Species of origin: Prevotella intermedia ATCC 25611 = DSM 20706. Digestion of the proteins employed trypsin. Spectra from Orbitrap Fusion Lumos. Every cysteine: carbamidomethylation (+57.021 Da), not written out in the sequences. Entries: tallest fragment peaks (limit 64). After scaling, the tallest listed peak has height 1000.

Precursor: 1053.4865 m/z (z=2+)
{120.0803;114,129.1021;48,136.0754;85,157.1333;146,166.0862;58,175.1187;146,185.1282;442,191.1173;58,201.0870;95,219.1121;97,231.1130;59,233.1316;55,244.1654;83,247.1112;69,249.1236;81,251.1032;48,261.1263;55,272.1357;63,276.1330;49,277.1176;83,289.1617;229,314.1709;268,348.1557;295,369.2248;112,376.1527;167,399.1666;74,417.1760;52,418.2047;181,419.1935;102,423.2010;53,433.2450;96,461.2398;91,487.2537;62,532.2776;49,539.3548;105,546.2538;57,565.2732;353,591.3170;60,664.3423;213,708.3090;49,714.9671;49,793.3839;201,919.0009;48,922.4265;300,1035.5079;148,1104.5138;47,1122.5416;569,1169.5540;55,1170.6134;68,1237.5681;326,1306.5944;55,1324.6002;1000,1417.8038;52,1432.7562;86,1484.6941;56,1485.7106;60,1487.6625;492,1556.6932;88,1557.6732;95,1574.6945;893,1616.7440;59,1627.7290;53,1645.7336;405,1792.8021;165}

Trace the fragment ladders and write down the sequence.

Precursor (2+) at m/z 1053.4865: neutral mass 2104.958 Da.

Start at 19.018 (water plus a proton) and follow the y series from the C-terminus:
y1 175.1187: +156.1009 = R
y2 289.1617: +114.0430 = N
y3 418.2047: +129.0430 = E
y4 565.2732: +147.0685 = F
y5 664.3423: +99.0691 = V
y6 793.3839: +129.0416 = E
y7 922.4265: +129.0426 = E
y8 1035.5079: +113.0814 = L/I
y9 1122.5416: +87.0337 = S
y10 1237.5681: +115.0265 = D
y11 1324.6002: +87.0321 = S
y12 1487.6625: +163.0623 = Y
y13 1574.6945: +87.0320 = S
y14 1645.7336: +71.0391 = A
y15 1792.8021: +147.0685 = F
Remaining mass between the last y ion and MH+: 313.16 = a gap of unknown composition

Reading the b ions from the N-terminus, with a proton (1.007) as the start:
b2 185.1282: +184.1209 = tentatively A + L/I, order unknown
b3 314.1709: +129.0427 = E
b4 461.2398: +147.0689 = F
b5 532.2776: +71.0378 = A

Reading, N- to C-terminus: {184.1209}EFASYSDSLEEVFENR (unresolved stretches are given as masses). Each L may be isoleucine.

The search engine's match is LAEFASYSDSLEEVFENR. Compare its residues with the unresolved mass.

184.1209 Da is LA, whose residues add up to 184.121.
The whole peptide comes to 2104.959 Da, against 2104.958 measured.

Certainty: 0.99
Explained peaks:
ion	m/z
y1+ +R	175.1187
y2+ +N	289.1617
y3+ +E	418.2047
y4+ +F	565.2732
y5+ +V	664.3423
y6+ +E	793.3839
y7+ +E	922.4265
y8+ +L	1035.5079
y9+ +S	1122.5416
y10+ +D	1237.5681
y11+ +S	1324.6002
y12+ +Y	1487.6625
y13+ +S	1574.6945
y14+ +A	1645.7336
y15+ +F	1792.8021
b2+ +LA	185.1282
b3+ +E	314.1709
b4+ +F	461.2398
b5+ +A	532.2776
y2-NH3+	272.1357
y11-H2O+	1306.5944
y13-H2O+	1556.6932
y13-NH3+	1557.6732
y14-H2O+	1627.7290
a2+	157.1333
a4+	433.2450
internal-FA-CO	191.1173
internal-AE	201.0870
internal-FA	219.1121
internal-EF-CO	249.1236
internal-SY	251.1032
internal-EF	277.1176
internal-AEF	348.1557
internal-AEFA	419.1935
immonium F	120.0803
immonium Y	136.0754
Probably mixed in: M[Oxidation]LDEGIYVTGFYYPVVPK, 2+, precursor 1054.03. Ions: y2+ 244.1654, b2+ 261.1263, b3+ 376.1527, y5+ 539.3548, y10+ 1170.6134, y12+ 1432.7562